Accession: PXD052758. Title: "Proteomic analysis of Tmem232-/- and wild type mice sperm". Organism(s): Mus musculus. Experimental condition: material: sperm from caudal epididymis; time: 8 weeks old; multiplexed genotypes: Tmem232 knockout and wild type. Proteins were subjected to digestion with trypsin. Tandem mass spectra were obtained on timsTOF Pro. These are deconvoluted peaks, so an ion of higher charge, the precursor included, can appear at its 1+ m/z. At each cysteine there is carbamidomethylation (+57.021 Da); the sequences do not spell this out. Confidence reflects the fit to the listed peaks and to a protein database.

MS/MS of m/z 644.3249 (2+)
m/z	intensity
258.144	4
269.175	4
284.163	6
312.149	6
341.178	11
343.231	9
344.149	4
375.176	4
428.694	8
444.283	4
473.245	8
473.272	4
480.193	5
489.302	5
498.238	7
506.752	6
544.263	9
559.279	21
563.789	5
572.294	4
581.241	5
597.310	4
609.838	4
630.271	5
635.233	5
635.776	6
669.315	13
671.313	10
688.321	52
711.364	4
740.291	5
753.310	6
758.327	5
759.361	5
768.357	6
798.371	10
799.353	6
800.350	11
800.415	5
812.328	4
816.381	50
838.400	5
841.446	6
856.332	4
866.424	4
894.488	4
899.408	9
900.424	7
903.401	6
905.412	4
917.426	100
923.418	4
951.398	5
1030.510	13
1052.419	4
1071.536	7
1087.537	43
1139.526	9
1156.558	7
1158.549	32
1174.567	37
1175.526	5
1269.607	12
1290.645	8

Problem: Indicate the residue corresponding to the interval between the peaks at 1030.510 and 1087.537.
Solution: Gap 57.027: glycine (G), residue mass 57.021.

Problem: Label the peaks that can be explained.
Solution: y5 at 559.279 | y6 at 688.321 | y7 at 816.381 | y8 at 917.426 | y9 at 1030.510 | y10 at 1087.537 | y10^2 at 544.263 | y11 at 1174.567 | b3 at 258.144 | y7-H2O at 798.371 | y7-NH3 at 799.353 | y8-H2O at 899.408 | y9-H2O^2 at 506.752 | y11-H2O at 1156.558 | b7-H2O at 711.364

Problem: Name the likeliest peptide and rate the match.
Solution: ISGLTQESSTHK [0.99]